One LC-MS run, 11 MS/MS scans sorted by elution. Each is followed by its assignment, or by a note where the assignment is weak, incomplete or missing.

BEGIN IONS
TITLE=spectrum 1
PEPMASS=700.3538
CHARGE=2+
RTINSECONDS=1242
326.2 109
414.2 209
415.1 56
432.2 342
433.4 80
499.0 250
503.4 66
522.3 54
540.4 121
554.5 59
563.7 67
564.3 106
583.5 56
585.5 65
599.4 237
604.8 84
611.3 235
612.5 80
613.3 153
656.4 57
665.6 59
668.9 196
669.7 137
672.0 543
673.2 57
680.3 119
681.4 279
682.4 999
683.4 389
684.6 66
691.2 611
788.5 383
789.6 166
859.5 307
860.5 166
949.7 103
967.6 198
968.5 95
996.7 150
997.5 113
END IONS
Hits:
1. TTAEHASPTAPTSK with an M+1 precursor [99%]
Neutral mass: 1398.693 Da (M+1 peak)
Residues whose order the peaks leave open: T1-A3, S7-T9, P11-K14
What each peak is: {"691.2": "parent-H2O(2+)", "788.5": "y8", "432.2": "y4", "859.5": "y9", "499.0": "y10(2+)", "611.3": "b6", "414.2": "y4-H2O", "967.6": "b10", "789.6": "y8 iso1", "860.5": "y9 iso1", "996.7": "y10", "540.4": "b5", "680.3": "b7-H2O", "997.5": "y10 iso1", "968.5": "b10 iso1", "433.4": "y4 iso1", "612.5": "b6 iso1", "563.7": "y11(2+)", "503.4": "y5", "554.5": "y11-H2O(2+)", "415.1": "y4-H2O iso1", "522.3": "b5-H2O"}

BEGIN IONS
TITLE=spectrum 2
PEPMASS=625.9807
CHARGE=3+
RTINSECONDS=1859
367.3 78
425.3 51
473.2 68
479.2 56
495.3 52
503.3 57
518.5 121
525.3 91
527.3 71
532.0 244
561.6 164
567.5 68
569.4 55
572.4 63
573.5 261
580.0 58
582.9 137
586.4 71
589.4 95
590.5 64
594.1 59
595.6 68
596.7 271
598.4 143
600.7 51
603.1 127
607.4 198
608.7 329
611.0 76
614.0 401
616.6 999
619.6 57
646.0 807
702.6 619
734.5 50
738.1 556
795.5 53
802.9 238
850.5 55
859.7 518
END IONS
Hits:
1. SANEAIVEGTTNRGQ[Deamidated]TAR [55%]
2. SANEAIVEGTTN[Deamidated]RGQTAR [30%]
The peaks do not settle the modification site.
Neutral mass: 1874.920 Da
What each peak is (first sequence): {"646.0": "y12(2+)", "702.6": "y13(2+)", "738.1": "y14(2+)", "859.7": "y16(2+)", "596.7": "y11(2+)", "573.5": "y16(3+)", "532.0": "y10(2+)", "802.9": "y15(2+)", "586.4": "b6", "473.2": "b5", "503.3": "y9(2+)", "569.4": "b6-NH3"}

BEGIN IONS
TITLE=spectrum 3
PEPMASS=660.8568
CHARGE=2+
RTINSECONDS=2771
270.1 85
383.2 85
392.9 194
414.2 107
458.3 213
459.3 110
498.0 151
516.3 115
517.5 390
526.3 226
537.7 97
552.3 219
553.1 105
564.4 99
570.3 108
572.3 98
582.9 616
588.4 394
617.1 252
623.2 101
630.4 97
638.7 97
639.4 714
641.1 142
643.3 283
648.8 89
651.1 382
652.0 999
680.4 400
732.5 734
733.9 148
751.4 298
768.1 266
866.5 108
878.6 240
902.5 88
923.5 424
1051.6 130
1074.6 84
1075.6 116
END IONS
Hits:
1. [Carbamyl]-LIQGDAPSLHAR [50%]
Neutral mass: 1319.699 Da
What each peak is: {"652.0": "parent-H2O(2+)", "582.9": "y11(2+)", "923.5": "y9", "680.4": "y6", "751.4": "y7", "526.3": "y10(2+)", "552.3": "b5-H2O", "1051.6": "y10", "1075.6": "b10", "570.3": "b5", "866.5": "y8", "553.1": "b5-H2O iso1", "270.1": "b2", "383.2": "y3"}

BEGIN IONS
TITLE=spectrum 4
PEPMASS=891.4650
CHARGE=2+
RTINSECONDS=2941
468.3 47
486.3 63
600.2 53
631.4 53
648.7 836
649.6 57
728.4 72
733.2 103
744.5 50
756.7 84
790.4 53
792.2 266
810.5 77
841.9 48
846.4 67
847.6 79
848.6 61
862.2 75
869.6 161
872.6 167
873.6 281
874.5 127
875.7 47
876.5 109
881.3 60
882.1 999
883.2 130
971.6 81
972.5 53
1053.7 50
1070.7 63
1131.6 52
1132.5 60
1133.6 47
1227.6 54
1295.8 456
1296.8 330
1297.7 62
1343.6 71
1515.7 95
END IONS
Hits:
1. VVATDPGAVKDFEAFSK with an M+1 precursor [99%]
From protein: Preprotein translocase subunit TatC (BAE27_00980, A0A1E7YRG2)
Organism: Acidithiobacillus caldus
Neutral mass: 1780.915 Da (M+1 peak)
Residues whose order the peaks leave open: T4-D5, P6-A8, K10-D11, F12-K17
What each peak is: {"882.1": "parent-H2O(2+)", "648.7": "y12(2+)", "1295.8": "y12", "1296.8": "y12 iso1", "792.2": "y15(2+)", "756.7": "y14(2+)", "971.6": "y8", "810.5": "b9", "728.4": "y6", "1070.7": "y9", "486.3": "b5", "972.5": "y8 iso1", "1053.7": "b11", "468.3": "b5-H2O"}

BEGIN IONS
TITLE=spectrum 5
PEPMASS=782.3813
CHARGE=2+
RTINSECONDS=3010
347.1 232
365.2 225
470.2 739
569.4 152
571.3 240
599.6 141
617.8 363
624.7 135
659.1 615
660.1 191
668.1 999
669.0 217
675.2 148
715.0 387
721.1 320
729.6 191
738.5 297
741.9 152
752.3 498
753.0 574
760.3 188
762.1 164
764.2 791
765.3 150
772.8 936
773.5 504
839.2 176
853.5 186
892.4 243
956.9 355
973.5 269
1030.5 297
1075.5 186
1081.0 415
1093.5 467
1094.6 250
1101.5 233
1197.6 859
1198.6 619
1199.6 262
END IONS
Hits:
1. GGISFGAGDMVTPPEK with an M+1 precursor [99%]
From protein: DNA-directed RNA polymerase subunit beta' (rpoC, A0A1E7YXM4)
Organism: Acidithiobacillus caldus
Neutral mass: 1562.748 Da (M+1 peak)
Residues whose order the peaks leave open: G1-F5, G6-A7, G8-V11, P13-K16
What each peak is: {"772.8": "parent-H2O(2+)", "470.2": "y4", "1093.5": "b12", "973.5": "y9", "1094.6": "b12 iso1", "571.3": "y5", "1101.5": "y11", "1075.5": "b12-H2O"}

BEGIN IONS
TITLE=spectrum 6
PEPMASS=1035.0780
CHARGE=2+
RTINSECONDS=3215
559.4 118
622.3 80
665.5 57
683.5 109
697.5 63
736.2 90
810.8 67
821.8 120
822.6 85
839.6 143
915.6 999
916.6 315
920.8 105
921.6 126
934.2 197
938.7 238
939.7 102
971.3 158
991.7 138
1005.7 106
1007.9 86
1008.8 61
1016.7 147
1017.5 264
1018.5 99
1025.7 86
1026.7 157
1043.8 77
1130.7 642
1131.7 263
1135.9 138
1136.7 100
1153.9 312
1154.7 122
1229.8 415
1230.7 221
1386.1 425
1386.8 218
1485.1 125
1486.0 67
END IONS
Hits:
1. LLQTQVGVVSQPSGDSLAIR with an M+1 precursor [90%]
From protein: Transcriptional regulator (BAE27_15010, A0A1E7YIX6)
Organism: Acidithiobacillus caldus
Neutral mass: 2068.141 Da (M+1 peak)
Residues whose order the peaks leave open: L1-V6, G7-V8, P12-D15, S16-R20
What each peak is: {"915.6": "y9", "1130.7": "y11", "1386.1": "y14", "1229.8": "y12", "916.6": "y9 iso1", "1153.9": "b11", "1131.7": "y11 iso1", "938.7": "b9", "1230.7": "y12 iso1", "839.6": "b8", "921.6": "b9-NH3", "1154.7": "b11 iso1", "559.4": "y5", "683.5": "b6", "939.7": "b9 iso1", "1043.8": "y10", "665.5": "b6-H2O"}

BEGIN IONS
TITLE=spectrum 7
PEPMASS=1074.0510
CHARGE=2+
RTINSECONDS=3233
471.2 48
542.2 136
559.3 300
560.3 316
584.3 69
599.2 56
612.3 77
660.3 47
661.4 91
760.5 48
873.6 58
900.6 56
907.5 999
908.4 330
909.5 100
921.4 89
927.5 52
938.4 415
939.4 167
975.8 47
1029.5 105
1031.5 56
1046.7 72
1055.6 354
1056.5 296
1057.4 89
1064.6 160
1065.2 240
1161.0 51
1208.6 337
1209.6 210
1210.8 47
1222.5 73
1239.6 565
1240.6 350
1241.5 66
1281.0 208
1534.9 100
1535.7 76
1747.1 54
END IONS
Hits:
1. RGGEVLPGGDVSDYGVVLGSGR with an M+1 precursor [60%]
Neutral mass: 2146.087 Da (M+1 peak)
What each peak is: {"907.5": "y9", "1239.6": "b13", "938.4": "b10", "1240.6": "b13 iso1", "1208.6": "y12", "908.4": "y9 iso1", "1209.6": "y12 iso1", "939.4": "b10 iso1", "1064.6": "parent-H2O(2+)", "1534.9": "y16", "921.4": "b10-NH3", "612.3": "b6", "1535.7": "y16 iso1", "1222.5": "b13-NH3", "584.3": "a6"}

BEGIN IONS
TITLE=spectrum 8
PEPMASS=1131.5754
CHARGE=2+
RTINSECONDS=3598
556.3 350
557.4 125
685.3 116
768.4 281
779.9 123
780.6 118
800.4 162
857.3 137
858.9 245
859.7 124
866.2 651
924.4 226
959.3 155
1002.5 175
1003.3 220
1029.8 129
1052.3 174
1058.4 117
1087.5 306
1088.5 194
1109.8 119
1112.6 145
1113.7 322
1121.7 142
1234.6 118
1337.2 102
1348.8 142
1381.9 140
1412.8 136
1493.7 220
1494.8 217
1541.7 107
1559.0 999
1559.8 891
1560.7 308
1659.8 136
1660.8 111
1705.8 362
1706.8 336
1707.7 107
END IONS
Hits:
1. SAVASDATPLNFYRPDYFVK with an M+1 precursor [99%]
Neutral mass: 2261.136 Da (M+1 peak)
Residues whose order the peaks leave open: S1-A2, A4-D6, P15-D16, Y17-K20
What each peak is: {"1559.0": "y12", "866.2": "y14(2+)", "1705.8": "b16", "556.3": "y4", "1706.8": "b16 iso1", "1087.5": "y8", "768.4": "y6", "924.4": "y7", "1493.7": "b14", "1494.8": "b14 iso1", "1088.5": "y8 iso1", "1002.5": "y17(2+)", "1052.3": "y18(2+)", "800.4": "b9", "1348.8": "y10", "1659.8": "y13", "557.4": "y4 iso1", "779.9": "y12(2+)", "1234.6": "y9", "685.3": "b8-H2O", "1660.8": "y13 iso1", "1541.7": "y12-NH3"}

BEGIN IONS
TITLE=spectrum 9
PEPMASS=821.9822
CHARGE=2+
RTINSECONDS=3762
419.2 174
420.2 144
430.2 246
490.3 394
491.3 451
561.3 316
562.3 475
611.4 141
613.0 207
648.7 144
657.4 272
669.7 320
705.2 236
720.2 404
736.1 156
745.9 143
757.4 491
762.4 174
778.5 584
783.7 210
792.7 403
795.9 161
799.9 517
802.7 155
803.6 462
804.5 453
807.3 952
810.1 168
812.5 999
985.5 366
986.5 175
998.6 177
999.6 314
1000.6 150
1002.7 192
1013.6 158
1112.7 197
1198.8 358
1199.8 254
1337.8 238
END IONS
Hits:
1. GATGRPVPLLVEYLR with an M+2 precursor [40%]
Neutral mass: 1641.950 Da (M+2 peak)
What each peak is: {"757.4": "y13(2+)", "792.7": "y14(2+) or y6", "1198.8": "y10", "1199.8": "y10 iso1", "1337.8": "y11-NH3", "783.7": "y14-H2O(2+)", "1002.7": "y8", "611.4": "a7"}

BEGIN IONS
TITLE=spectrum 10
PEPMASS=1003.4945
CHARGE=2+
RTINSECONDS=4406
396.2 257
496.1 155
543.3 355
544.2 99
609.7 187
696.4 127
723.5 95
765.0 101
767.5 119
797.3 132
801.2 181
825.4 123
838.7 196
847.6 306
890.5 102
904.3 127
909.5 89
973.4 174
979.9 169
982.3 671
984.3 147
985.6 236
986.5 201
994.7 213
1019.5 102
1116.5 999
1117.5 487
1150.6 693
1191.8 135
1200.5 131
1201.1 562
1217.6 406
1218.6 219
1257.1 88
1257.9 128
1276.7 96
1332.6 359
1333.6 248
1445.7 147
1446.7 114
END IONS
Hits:
1. [Carbamyl]-GVITFLDTPGHEAFTAMR [85%]
From protein: Translation initiation factor IF-2 (infB, A0A1E7YJR0)
Organism: Acidithiobacillus caldus
Neutral mass: 2004.974 Da
Residues whose order the peaks leave open: G1-V2, T4-F5, G10-H11, A13-F14, T15-R18
What each peak is: {"1116.5": "y10", "1117.5": "y10 iso1", "1217.6": "y11", "1332.6": "y12", "543.3": "b5-H2O", "847.6": "y15(2+)", "396.2": "b4-H2O", "1333.6": "y12 iso1", "1218.6": "y11 iso1", "994.7": "parent-H2O(2+)", "1445.7": "y13", "1200.5": "y11-NH3", "696.4": "y6", "904.3": "y16(2+)", "825.4": "y7", "1446.7": "y13 iso1", "890.5": "b8", "1019.5": "y9", "765.0": "b14(2+)", "544.2": "b5-H2O iso1", "723.5": "y13(2+)"}

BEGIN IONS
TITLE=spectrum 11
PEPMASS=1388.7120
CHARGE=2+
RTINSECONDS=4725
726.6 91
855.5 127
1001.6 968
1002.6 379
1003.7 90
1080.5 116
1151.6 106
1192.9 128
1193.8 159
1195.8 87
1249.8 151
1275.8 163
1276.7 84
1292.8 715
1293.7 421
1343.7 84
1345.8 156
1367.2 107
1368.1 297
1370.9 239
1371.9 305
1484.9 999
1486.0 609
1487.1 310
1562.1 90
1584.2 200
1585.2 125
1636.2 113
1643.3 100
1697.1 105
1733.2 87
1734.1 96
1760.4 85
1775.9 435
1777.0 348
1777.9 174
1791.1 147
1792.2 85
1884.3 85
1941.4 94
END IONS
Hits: no confident match
Neutral mass: 2775.409 Da

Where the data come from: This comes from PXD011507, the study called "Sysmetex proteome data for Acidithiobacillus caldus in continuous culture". Species sampled: Acidithiobacillus caldus. Acetone-precipitated proteins dissolved in urea/thiourea, reduced with DTT, alkylated with iodoacetamide, digested with LysC then trypsin, desalted on STAGE tips; nano-LC with a 180 min gradient, Orbitrap MS/MS, positive mode, data-dependent acquisition. Recorded for this sample: strain: DSM 8584; genome: GCF_000175575.2; setting: axenic continuous culture, 38 °C; medium: Mackintosh basal salt medium with 5 mM potassium tetrathionate, pH 2.0. Proteins were proteolysed with trypsin. Run on LTQ Orbitrap Elite, fragmented with CID. Fragment masses are of low resolution, good to about 0.5 m/z.